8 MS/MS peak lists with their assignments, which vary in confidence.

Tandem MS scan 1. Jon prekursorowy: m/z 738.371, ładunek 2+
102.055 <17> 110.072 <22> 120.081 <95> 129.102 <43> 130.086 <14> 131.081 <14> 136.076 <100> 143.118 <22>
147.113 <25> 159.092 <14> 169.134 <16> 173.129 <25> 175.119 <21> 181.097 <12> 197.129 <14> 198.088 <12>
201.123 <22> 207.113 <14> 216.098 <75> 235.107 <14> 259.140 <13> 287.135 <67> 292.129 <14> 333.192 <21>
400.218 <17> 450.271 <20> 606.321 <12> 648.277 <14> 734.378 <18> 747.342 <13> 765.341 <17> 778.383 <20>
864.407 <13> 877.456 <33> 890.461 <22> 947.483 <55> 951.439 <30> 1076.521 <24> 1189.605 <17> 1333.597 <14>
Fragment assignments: 147.113 is y1 +K, 450.271 is y4 +GFV, 890.461 is y8, 947.483 is y9 +G, 1076.521 is y10 +E, 1189.605 is y11 +L, 216.098 is b2 +[Carbamidomethyl]-TG, 287.135 is b3 +A, 400.218 is b4 +L, 129.102 is y1-H2O, 130.086 is y1-NH3, 198.088 is b2-H2O, 131.081 is a1, 259.140 is a3, 102.055 is imm(E), 120.081 is imm(F)
Best hit: [Carbamidomethyl]-TGALEGPEVDGFVK, favoured

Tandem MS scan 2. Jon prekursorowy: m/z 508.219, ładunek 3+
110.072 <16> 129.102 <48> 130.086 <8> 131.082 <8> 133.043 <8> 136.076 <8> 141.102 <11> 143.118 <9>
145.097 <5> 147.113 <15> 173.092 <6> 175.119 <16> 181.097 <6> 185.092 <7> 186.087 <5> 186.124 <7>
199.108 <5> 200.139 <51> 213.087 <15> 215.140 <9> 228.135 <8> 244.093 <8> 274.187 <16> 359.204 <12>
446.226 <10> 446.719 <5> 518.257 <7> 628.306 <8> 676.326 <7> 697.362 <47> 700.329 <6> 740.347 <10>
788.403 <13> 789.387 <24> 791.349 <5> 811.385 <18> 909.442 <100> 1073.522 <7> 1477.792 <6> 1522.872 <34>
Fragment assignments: 147.113 is y1 +K, 359.204 is y6(2+), 1073.522 is y9 +PD[Carbamidomethyl]S, 129.102 is y1-H2O, 130.086 is y1-NH3, 133.043 is a1
Best hit: C[Carbamidomethyl]DSSPD[Carbamidomethyl]SAEDVRK, outside chance; or C[Carbamidomethyl]DSSPDSAE[Carbamidomethyl]DVRK, outside chance; or C[Carbamidomethyl]DSSPDSAED[Carbamidomethyl]VRK, outside chance
The peaks do not settle the modification site.

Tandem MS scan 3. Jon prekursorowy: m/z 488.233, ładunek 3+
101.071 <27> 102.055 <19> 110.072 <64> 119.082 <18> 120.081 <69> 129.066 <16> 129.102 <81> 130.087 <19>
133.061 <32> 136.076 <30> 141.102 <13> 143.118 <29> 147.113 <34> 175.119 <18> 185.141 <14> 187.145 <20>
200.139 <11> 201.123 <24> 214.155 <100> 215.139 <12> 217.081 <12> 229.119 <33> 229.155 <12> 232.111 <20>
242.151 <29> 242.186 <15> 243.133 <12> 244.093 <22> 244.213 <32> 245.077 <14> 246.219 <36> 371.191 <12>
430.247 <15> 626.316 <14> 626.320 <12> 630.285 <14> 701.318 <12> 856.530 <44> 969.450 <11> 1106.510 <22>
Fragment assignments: 175.119 is y1 +R, 626.316 is y4 +HQW, 969.450 is y7 +DEV, 1106.510 is y8 +H, 244.093 is b2 +NQ[Deamidated], 101.071 is imm(Q), 102.055 is imm(E), 110.072 is imm(H)
Best hit: NQ[Deamidated]LHDEVHQWR, outside chance; or N[Deamidated]QLHDEVHQWR, outside chance
The peaks do not settle the modification site.

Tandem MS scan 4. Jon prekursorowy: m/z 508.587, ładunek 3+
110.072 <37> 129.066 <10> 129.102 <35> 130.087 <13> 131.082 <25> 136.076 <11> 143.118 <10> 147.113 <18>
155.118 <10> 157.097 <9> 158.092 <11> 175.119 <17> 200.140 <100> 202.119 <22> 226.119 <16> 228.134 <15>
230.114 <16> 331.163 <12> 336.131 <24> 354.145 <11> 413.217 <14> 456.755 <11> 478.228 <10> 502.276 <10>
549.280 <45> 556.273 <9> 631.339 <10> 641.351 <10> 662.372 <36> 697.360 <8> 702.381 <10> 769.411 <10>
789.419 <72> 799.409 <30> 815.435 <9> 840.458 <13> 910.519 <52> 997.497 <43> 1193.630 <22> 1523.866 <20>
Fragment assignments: 147.113 is y1 +K, 413.217 is y3 +HE, 230.114 is b2 +[Carbamidomethyl]-TA, 331.163 is b3 +T, 556.273 is b5 +PQ, 129.102 is y1-H2O, 130.087 is y1-NH3, 131.082 is a1, 202.119 is a2, 110.072 is imm(H)
Best hit: [Carbamidomethyl]-TATPQQAQEVHEK, uncertain

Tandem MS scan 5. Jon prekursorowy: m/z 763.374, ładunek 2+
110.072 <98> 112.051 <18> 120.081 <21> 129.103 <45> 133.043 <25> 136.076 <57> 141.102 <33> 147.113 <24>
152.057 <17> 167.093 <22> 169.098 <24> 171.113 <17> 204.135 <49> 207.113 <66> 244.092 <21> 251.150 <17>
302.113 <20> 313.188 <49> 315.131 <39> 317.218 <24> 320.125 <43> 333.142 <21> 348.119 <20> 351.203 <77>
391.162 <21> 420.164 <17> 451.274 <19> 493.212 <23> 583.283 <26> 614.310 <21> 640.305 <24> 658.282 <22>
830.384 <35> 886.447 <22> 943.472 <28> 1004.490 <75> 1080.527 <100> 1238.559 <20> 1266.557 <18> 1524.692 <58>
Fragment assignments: 147.113 is y1 +K, 614.310 is y4 +C[Carbamidomethyl]H[Carbamidomethyl]L, 830.384 is y6 +TD, 943.472 is y7 +I, 1080.527 is y8 +H, 333.142 is b4, 583.283 is b6 +LH, 1266.557 is b11, 129.103 is y1-H2O, 244.092 is b3-H2O, 315.131 is b4-H2O, 1238.559 is a11, 110.072 is imm(H), 133.043 is imm(C(cam))
Best hit: SSSALHITDC[Carbamidomethyl]H[Carbamidomethyl]LK, favoured

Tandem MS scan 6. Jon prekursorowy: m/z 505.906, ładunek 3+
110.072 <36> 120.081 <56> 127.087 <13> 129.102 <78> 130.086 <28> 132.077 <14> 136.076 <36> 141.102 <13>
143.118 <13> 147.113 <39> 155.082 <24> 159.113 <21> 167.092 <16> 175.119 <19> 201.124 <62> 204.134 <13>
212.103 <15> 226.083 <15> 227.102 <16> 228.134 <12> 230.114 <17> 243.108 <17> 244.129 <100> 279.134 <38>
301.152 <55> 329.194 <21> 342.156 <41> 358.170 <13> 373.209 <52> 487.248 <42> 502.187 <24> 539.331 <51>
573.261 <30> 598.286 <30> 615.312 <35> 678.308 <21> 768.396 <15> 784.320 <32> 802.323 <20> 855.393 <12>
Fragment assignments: 147.113 is y1 +K, 373.209 is y3 +PE, 487.248 is y4 +N, 244.129 is y4(2+), 615.312 is y5 +Q, 342.156 is b2 +FH[Carbamidomethyl], 502.187 is b3 +C[Carbamidomethyl], 802.323 is b7, 129.102 is y1-H2O, 130.086 is y1-NH3, 598.286 is y5-NH3, 784.320 is b7-H2O, 212.103 is NP internal, 227.102 is PE internal, 228.134 is VQ internal, 243.108 is QN internal, 301.152 is VGGS internal, 110.072 is imm(H), 120.081 is imm(F)
Best hit: FH[Carbamidomethyl]C[Carbamidomethyl]VGGSVQNPEK, uncertain; or [Carbamidomethyl]-FHC[Carbamidomethyl]VGGSVQNPEK, outside chance
The peaks do not settle the modification site.

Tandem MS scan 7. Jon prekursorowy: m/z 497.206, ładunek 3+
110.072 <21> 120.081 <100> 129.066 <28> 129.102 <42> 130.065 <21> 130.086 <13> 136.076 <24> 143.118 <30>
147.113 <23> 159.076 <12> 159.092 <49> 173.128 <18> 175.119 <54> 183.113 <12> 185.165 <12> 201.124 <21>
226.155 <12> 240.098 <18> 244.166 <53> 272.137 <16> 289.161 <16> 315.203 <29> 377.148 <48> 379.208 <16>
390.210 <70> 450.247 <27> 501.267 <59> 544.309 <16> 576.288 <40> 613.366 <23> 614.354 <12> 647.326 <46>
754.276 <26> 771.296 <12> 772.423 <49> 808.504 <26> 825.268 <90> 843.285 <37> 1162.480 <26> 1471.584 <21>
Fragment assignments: 175.119 is y1 +R, 289.161 is y2 +N, 390.210 is y3 +T, 576.288 is y4 +W, 647.326 is y5 +A, 843.285 is b7, 272.137 is y2-NH3, 240.098 is b2-H2O, 825.268 is b7-H2O, 120.081 is imm(F), 159.092 is imm(W)
Best hit: EQFLDGDAWTNR with a calcium ion in place of two protons (+37.947 Da) (unlocalised), uncertain

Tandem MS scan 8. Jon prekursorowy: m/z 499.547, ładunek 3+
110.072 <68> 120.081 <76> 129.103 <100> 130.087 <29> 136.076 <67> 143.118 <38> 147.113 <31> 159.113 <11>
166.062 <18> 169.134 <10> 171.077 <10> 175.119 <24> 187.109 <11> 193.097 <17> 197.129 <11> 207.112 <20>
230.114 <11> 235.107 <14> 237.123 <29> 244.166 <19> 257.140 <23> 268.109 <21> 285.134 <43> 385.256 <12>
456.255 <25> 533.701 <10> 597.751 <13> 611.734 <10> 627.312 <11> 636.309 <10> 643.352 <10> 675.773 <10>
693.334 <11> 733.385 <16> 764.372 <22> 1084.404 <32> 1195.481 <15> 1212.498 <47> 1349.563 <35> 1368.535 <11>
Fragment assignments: 147.113 is y1 +K, 1212.498 is y11, 1349.563 is y12 +H, 285.134 is b2 +FH, 675.773 is b12(2+), 129.103 is y1-H2O, 130.087 is y1-NH3, 1195.481 is y11-NH3, 597.751 is y11-H2O(2+), 257.140 is a2, 110.072 is imm(H), 120.081 is imm(F)
Best hit: FHC[Carbamidomethyl]VGGSVQNPEK, carrying a calcium ion in place of two protons (+37.947 Da) at an undetermined site, uncertain

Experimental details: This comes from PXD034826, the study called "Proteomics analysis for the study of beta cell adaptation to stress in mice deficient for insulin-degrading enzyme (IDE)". Species: Mus musculus. Peptides were produced with trypsin as the protease. Instrument of acquisition: timsTOF. Fragment m/z values are singly charged equivalents where a charge could be assigned, and as recorded otherwise.